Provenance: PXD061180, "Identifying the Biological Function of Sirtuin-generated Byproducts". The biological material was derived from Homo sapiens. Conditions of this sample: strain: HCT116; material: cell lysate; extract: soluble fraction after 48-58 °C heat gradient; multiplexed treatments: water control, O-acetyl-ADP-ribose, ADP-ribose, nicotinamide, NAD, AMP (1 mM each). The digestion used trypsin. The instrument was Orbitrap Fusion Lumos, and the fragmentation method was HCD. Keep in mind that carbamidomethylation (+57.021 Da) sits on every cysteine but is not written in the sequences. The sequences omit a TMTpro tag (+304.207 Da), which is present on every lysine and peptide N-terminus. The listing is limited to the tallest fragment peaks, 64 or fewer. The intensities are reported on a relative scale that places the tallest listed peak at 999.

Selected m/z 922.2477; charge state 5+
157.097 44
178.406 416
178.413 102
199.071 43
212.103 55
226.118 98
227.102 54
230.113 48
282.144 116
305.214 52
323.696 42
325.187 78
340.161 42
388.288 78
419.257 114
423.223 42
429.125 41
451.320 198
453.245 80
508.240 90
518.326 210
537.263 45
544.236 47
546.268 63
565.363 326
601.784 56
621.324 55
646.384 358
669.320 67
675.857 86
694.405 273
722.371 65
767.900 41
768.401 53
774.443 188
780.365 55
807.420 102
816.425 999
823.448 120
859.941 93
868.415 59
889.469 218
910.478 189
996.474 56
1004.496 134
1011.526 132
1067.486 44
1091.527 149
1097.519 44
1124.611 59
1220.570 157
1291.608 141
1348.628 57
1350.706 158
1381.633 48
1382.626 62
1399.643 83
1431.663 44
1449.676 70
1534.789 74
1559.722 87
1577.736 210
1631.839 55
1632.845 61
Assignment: NVQQDN(+0.98)SEAGTQPQVQTDAQQTSQSPPSPELTSEENK 0.99
Modified residues: deamidation on N6
Matched intensity: 79%
Bonds covered: 23 of 36
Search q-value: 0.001
From protein: Heat shock protein 105 kDa (HSPH1, Q92598)
Protein positions: 530-566
Taxon: Homo sapiens
Annotated peaks: 451.320 -> y1, 565.363 -> y2, 694.405 -> y3, 823.448 -> y4, 910.478 -> y5, 1011.526 -> y6, 1124.611 -> y7, 1350.706 -> y9, 675.857 -> y9++, 1534.789 -> y11, 767.900 -> y11++, 1631.839 -> y12, 816.425 -> y12++, 859.941 -> y13++, 419.257 -> b1, 518.326 -> b2, 646.384 -> b3, 774.443 -> b4, 889.469 -> b5, 1004.496 -> b6, 1091.527 -> b7, 1220.570 -> b8, 1291.608 -> b9, 1348.628 -> b10, 1449.676 -> b11, 1577.736 -> b12, 807.420 -> y12-H2O++, 1431.663 -> b11-H2O, 1559.722 -> b12-H2O, 212.103 -> int(TQ-H2O), 226.118 -> int(QP), 227.102 -> int(PE), 230.113 -> int(TQ), 282.144 -> int(SPP), 325.187 -> int(PQV), 453.245 -> int(QPQV), 508.240 -> int(PPSPE), 621.324 -> int(PPSPEL), 669.320 -> int(PQVQTD), 305.214 -> intact tag, 768.401 -> y11++ iso1, 1632.845 -> y12 iso1